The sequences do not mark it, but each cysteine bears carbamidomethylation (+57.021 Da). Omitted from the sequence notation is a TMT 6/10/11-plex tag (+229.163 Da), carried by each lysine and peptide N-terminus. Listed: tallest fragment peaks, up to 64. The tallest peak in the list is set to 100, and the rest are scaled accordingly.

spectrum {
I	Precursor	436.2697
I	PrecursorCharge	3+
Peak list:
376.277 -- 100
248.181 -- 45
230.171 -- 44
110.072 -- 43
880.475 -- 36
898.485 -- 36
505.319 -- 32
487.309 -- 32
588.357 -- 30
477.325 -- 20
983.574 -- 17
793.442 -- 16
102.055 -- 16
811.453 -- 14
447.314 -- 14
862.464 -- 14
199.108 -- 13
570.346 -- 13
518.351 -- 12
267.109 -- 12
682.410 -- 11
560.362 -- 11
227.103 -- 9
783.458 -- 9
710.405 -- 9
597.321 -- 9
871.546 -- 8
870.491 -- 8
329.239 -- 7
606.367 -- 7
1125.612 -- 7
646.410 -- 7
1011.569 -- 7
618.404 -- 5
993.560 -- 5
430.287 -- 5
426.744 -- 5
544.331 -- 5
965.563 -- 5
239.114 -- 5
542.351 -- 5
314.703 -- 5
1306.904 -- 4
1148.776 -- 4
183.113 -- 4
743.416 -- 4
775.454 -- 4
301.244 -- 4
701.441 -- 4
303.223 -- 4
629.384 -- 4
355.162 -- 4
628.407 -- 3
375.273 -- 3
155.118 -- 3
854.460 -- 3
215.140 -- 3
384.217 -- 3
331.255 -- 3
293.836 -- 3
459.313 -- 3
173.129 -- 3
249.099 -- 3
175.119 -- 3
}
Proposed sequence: VTGTLETK
Probability: 99%
Molecular formula: C52[13C]8H105N11[15N]2O18
Monoisotopic mass: 1305.7910 Da
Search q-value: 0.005
Source protein: Non-selective voltage-gated ion channel VDAC2 (VDAC2, P45880)
Location: 65-72
Marked peaks: 102.055 [immonium E], 230.171 [intact tag], 301.244 [a1], 329.239 [b1], 376.277 [y1], 430.287 [b2], 459.313 [a3], 477.325 [y2], 487.309 [b3], 560.362 [a4], 570.346 [b4-H2O], 588.357 [b4], 606.367 [y3], 701.441 [b5]

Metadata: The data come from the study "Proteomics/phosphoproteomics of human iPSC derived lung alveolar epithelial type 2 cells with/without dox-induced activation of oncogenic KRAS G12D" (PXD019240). The material is from Homo sapiens. Conditions of this sample: strain: iPSC line with NKX2-1 GFP and SFTPC tdTomato reporters; material: iPSC-derived alveolar epithelial type 2 cells; genotype: doxycycline-inducible KRAS G12D in AAVS1; extract: whole proteome; tmt mix: doxycycline vs vehicle. The digestion used trypsin. Instrument: Q Exactive HF-X. The software merged each recognised isotope cluster into one peak at charge 1.